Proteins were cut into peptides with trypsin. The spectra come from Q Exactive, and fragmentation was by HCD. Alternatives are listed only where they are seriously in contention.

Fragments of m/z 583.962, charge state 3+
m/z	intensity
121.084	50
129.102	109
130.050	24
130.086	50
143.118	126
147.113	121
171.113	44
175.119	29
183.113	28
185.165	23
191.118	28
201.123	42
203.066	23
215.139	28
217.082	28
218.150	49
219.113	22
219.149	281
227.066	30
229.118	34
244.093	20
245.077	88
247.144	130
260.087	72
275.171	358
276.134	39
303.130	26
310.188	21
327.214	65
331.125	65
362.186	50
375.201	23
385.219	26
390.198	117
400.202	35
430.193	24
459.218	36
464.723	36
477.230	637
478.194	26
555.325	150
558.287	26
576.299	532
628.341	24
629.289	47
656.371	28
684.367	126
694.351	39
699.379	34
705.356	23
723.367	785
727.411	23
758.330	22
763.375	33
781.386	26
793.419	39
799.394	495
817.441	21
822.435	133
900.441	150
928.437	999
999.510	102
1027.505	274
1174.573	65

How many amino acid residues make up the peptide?
16 residues in total.

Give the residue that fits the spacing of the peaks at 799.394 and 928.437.
Spacing 129.043 -> glutamate (E), residue mass 129.043.

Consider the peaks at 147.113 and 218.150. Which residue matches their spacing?
Peak-to-peak difference 71.037; matches alanine (A), residue mass 71.037.

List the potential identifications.
GIRLDEDEVFVSDGAK
P(correct): 99%

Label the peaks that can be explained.
928.437 -> b8 | 723.367 -> y7 | 477.230 -> y5 | 576.299 -> y6 | 799.394 -> b7 | 275.171 -> y3 | 219.149 -> internal-VF-28 | 1027.505 -> b9 | 555.325 -> b5 | 900.441 -> a8 | 822.435 -> y8 | 247.144 -> internal-VF | 143.118 -> a2 | 684.367 -> b6 | 147.113 -> y1 | 390.198 -> y4 | 129.102 -> y1-18 | 999.510 -> a9 | 245.077 -> internal-DE | 260.087 -> internal-SDG | 1174.573 -> b10 | 331.125 -> internal-SDGA | 327.214 -> b3 | 362.186 -> y7(2+) | 130.086 -> y1-17 | 218.150 -> y2 | 171.113 -> b2 | 201.123 -> y2-17 | 459.218 -> y5-18 | 464.723 -> b8(2+) | 400.202 -> b7(2+) | 229.118 -> internal-LD | 227.066 -> internal-DE-18 | 217.082 -> internal-DE-28 | 656.371 -> a6 | 781.386 -> b7-18 | 558.287 -> y6-18 | 385.219 -> internal-RLD | 705.356 -> y7-18 | 203.066 -> internal-SD | 310.188 -> b3-17 | 244.093 -> internal-DGA
Apparently also in the isolation window: AFGVVGGFAAGSK, charge 2, m/z 584.31; its peaks: 219.113 -> b2 | 276.134 -> b3 | 375.201 -> b4 | 694.351 -> y8 | 793.419 -> y9